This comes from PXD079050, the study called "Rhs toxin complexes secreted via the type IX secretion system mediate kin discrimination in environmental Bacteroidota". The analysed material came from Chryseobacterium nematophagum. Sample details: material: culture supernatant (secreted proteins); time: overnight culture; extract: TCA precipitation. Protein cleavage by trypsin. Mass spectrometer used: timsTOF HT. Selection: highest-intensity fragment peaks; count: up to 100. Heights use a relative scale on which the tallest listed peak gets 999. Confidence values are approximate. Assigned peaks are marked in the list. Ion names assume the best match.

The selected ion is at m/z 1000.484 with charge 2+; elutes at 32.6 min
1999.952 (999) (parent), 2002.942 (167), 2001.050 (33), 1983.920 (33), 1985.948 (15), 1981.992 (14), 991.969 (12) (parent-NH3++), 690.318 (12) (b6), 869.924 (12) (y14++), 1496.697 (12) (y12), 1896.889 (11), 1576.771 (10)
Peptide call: NFNKGEVVC(+57.02)C(+57.02)TQFIQR
Match probability: 60%